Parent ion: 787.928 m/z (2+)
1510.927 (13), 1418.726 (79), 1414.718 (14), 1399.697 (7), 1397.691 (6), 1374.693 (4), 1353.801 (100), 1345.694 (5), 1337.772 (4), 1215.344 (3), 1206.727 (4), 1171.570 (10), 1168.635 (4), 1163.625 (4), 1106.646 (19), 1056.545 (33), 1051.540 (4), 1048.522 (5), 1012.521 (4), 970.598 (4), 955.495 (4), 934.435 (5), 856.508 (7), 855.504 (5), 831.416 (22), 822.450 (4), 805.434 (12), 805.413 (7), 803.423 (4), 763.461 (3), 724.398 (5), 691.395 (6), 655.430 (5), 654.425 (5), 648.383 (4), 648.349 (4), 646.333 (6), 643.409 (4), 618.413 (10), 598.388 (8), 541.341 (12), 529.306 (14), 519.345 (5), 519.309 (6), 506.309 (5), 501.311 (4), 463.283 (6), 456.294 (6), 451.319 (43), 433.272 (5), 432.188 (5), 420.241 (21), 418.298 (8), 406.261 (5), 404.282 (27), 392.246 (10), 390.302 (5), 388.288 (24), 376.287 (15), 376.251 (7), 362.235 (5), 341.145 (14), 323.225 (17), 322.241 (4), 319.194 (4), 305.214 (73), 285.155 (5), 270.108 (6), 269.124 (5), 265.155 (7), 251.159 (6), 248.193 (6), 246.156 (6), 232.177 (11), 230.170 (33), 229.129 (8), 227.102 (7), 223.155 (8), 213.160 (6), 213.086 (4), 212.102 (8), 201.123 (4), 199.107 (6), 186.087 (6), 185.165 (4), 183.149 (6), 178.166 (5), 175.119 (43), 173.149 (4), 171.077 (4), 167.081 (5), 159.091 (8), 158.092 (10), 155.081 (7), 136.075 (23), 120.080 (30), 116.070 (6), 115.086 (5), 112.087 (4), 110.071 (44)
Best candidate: [TMTpro]-VDTANYTFIAR (99%)
Modifications: a TMTpro tag on the N-terminus; Elemental formula: C65[13C]7H112N16[15N]2O21; Monoisotopic mass: 1573.8425 Da; Share of listed intensity explained: 28%; Bond coverage: 8 of 10; Protein's organism: Mus musculus; Observed mass: 1573.841 Da
Peak labels:
112.087,Imm-R-NH3
120.080,Imm-F
136.075,Imm-Y
158.092,y1-NH3
175.119,y1
229.129,y2-NH3
246.156,y2
305.214,whole tag
376.287,a1
404.282,b1
506.309,y4
519.309,b2
691.395,b4
805.434,b5
955.495,y8
1051.540,b7-H2O
1056.545,y9
1171.570,y10

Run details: Sample species: Mus musculus. Recorded for this sample: material: chondrocytes; extract: total protein (unenriched); fraction: 05. Proteins were subjected to digestion with trypsin. Tandem mass spectra were obtained on Orbitrap Fusion Lumos.